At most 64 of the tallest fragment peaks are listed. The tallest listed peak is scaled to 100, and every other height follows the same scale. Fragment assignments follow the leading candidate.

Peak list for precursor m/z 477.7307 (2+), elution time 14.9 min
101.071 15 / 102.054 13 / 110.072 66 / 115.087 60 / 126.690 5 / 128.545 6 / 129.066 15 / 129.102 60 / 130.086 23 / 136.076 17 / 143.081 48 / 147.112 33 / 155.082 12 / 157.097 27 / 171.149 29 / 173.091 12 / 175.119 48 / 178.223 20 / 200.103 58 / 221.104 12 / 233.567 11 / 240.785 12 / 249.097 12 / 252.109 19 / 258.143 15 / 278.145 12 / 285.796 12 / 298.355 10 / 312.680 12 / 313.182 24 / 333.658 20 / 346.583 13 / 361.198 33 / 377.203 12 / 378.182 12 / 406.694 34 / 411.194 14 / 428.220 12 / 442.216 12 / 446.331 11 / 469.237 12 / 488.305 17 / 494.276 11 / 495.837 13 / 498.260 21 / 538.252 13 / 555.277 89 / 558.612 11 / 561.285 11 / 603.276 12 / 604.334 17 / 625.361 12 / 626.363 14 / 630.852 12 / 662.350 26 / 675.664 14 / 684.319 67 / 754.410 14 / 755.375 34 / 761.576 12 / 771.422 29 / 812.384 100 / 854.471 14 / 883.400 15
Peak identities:
ion	m/z
internal AG-CO	101.071
imm E	102.054
imm H	110.072
a(2)	115.087
internal AG	129.066
b(2)	143.081
y(1)	175.119
b(3)	200.103
y(4)++	278.145
y(5)-H2O++	333.658
y(2)	361.198
y(6)++	378.182
y(7)++	406.694
y(8)++	442.216
y(3)	498.260
y(4)-NH3	538.252
y(4)	555.277
y(5)	684.319
y(7)	812.384
Peptide: AAGAEGHWR, firm
Modifications: none
Chemical formula: C41H59N15O12
Order not fixed by the main ion series: none

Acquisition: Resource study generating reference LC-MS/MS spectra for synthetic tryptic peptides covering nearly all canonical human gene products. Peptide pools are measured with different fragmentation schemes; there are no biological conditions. Sample conditions: run type: standard. Fragmentation mode: HCD. Source: synthetic peptides.